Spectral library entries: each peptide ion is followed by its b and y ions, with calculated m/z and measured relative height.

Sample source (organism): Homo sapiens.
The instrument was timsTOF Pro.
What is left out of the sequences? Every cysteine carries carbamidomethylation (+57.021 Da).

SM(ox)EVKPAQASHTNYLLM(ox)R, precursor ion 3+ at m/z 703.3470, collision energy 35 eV
(235.07; 20) "b2"
(364.12; 100) "b3"
(435.24; 19) "y3"
(463.19; 65) "b4"
(532.27; 23) "y8(2+)"
(548.32; 3) "y4"
(591.78; 19) "b11(2+)"
(611.31; 22) "y10(2+)"
(642.31; 22) "b12(2+)"
(675.34; 18) "y11(2+)"
(699.33; 27) "b13(2+)"
(710.85; 25) "y12(2+)"
(711.39; 16) "y5"
(759.37; 23) "b7"
(759.38; 24) "y13(2+)"
(823.43; 32) "y14(2+)"
(825.43; 14) "y6"
(837.40; 19) "b15(2+)"
(872.96; 4) "y15(2+)"
(887.43; 15) "b8"
(893.94; 24) "b16(2+)"
(926.48; 8) "y7"
(937.48; 24) "y16(2+)"
(958.47; 8) "b9"
(1045.50; 17) "b10"
(1063.54; 8) "y8"

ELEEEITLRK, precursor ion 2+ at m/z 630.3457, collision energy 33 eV
(303.21; 83) "y2"
(372.18; 28) "b3"
(416.30; 100) "y3"
(501.22; 12) "b4"
(517.35; 77) "y4"
(630.26; 80) "b5"
(630.43; 90) "y5"
(759.47; 54) "y6"
(888.51; 56) "y7"
(1017.56; 59) "y8"
(1130.64; 12) "y9"

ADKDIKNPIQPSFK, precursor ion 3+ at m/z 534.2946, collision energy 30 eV
(294.18; 50) "y2"
(381.21; 29) "y3"
(393.21; 100) "b7(2+)"
(408.73; 78) "y7(2+)"
(430.19; 93) "b4"
(441.74; 78) "b8(2+)"
(478.27; 100) "y4"
(529.80; 63) "y9(2+)"
(543.28; 65) "b5"
(562.31; 31) "b10(2+)"
(586.35; 86) "y10(2+)"
(606.32; 71) "y5"
(654.35; 51) "b12(2+)"
(671.37; 12) "b6"
(707.91; 85) "y12(2+)"
(719.41; 40) "y6"
(727.89; 51) "b13(2+)"
(765.42; 72) "y13(2+)"
(785.42; 50) "b7"
(816.46; 92) "y7"

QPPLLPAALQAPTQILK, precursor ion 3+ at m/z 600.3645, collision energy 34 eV
(260.20; 3) "y2"
(350.22; 42) "y6(2+)"
(373.28; 10) "y3"
(436.26; 24) "b4"
(501.34; 11) "y4"
(549.34; 43) "b5"
(602.39; 22) "y5"
(625.88; 16) "y12(2+)"
(646.39; 24) "b6"
(699.44; 100) "y6"
(717.43; 20) "b7"
(770.48; 39) "y7"
(788.47; 43) "b8"
(898.54; 17) "y8"
(901.55; 8) "b9"
(1082.66; 3) "y10"
(1250.75; 10) "y12"

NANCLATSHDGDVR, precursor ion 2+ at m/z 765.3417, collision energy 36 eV
(446.24; 99) "y4"
(460.16; 100) "b4"
(785.35; 19) "y7"
(886.40; 91) "y8"
(957.44; 49) "y9"
(1256.50; 41) "b12"

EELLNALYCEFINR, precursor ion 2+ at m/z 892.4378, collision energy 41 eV
(259.09; 82) "b2"
(289.16; 100) "y2"
(372.18; 100) "b3"
(402.25; 13) "y3"
(485.26; 46) "b4"
(549.31; 87) "y4"
(599.30; 30) "b5"
(670.34; 94) "b6"
(678.36; 100) "y5"
(783.42; 83) "b7"
(838.39; 72) "y6"
(946.49; 13) "b8"
(1001.45; 67) "y7"
(1114.54; 26) "y8"
(1185.57; 44) "y9"
(1299.61; 55) "y10"
(1382.63; 25) "b11"
(1412.70; 21) "y11"
(1525.78; 51) "y12"

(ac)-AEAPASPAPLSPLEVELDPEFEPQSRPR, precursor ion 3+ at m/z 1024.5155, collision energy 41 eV
(243.10; 61) "b2"
(314.13; 100) "b3"
(482.22; 51) "b5"
(569.26; 40) "b6"
(621.81; 77) "y10(2+)"
(679.33; 82) "y11(2+)"
(1019.52; 50) "y17(2+)"
(1168.10; 27) "y20(2+)"
(1252.15; 38) "y22(2+)"
(1295.66; 65) "y23(2+)"
(1331.18; 30) "y24(2+)"
(1379.71; 29) "y25(2+)"

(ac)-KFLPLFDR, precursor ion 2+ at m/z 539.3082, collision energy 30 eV
(318.18; 56) "b2"
(431.27; 11) "b3"
(437.21; 27) "y3"
(550.30; 32) "y4"
(647.35; 100) "y5"
(760.44; 67) "y6"
(907.50; 11) "y7"